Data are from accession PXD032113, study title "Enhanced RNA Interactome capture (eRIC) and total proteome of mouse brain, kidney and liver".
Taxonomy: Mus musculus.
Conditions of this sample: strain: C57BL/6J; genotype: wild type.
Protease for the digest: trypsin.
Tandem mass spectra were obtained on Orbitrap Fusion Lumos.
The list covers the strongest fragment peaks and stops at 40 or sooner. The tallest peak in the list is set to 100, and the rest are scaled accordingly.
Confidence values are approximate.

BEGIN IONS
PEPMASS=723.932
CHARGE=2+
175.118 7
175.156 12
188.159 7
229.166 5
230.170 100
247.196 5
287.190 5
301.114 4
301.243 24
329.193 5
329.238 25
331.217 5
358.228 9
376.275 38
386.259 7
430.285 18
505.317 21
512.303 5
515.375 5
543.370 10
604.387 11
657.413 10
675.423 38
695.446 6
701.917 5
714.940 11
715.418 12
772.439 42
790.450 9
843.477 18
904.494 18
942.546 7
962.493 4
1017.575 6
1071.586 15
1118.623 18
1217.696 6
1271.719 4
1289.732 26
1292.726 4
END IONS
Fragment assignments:
376.28  y1
505.32  y2
604.39  y3
675.42  y4
790.45  y5
904.49  y6
1017.58  y7
1118.62  y8
329.24  b1
430.29  b2
543.37  b3
657.41  b4
772.44  b5
843.48  b6
942.55  b7
1071.59  b8
301.24  a1
515.38  a3
715.42  precursor-NH3++
301.11  internal-NDA
230.17  tag ion
Assignment: [TMT6plex]-VTLNDAVEK[TMT6plex] (confident, 99%)
Molecular formula: C58[13C]8H113N13[15N]2O20
Theoretical neutral mass: 1445.8495 Da
Matched intensity: 77%
Backbone bonds with an ion: 8 of 8
Protein's organism: Mus musculus
Observed mass: 1445.849 Da
Residues the ladder does not order: none